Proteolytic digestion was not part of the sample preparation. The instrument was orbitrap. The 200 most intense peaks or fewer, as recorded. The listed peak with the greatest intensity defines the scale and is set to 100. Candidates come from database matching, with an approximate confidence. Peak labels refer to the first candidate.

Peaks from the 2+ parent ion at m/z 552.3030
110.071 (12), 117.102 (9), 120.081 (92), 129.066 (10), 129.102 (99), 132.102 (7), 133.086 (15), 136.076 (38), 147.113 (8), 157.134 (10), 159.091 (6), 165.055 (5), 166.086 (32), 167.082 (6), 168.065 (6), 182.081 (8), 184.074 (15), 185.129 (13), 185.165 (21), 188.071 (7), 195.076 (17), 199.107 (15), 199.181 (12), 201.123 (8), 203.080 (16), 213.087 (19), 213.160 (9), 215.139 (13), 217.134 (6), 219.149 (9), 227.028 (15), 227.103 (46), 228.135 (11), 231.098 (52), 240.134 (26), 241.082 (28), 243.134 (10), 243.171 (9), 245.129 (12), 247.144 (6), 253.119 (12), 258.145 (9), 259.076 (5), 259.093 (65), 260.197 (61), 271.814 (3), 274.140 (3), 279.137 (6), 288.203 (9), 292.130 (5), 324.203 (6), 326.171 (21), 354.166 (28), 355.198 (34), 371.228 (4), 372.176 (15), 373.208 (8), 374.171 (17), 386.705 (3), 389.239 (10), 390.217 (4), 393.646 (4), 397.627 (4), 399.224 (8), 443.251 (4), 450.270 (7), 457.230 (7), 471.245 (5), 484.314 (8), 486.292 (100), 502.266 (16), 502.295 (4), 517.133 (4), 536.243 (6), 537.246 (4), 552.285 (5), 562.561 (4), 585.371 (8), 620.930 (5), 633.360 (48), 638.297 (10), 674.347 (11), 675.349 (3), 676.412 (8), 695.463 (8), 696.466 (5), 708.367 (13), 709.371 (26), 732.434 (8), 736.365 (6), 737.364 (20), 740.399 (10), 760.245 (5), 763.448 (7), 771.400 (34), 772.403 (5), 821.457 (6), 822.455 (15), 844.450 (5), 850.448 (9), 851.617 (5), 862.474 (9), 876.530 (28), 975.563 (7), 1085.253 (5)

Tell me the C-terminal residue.
L/I = leucine or isoleucine.

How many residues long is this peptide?
Number of residues: 9.

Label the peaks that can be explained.
  132.102 y1 +L
  260.197 y2 +K
  389.239 y3 +E
  486.292 y4 +P
  633.360 y5 +F
  732.434 y6 +V
  259.093 b2 +EE
  372.176 b3 +I
  471.245 b4 +V
  243.171 y2-NH3
  371.228 y3-H2O
  241.082 b2-H2O
  354.166 b3-H2O
  231.098 a2
  443.251 a4
  355.198 internal PEK
  374.171 internal FPE
  502.266 internal FPEK
  120.081 imm(F)

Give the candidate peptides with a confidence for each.
EEIVFPEKL
P(correct): 99%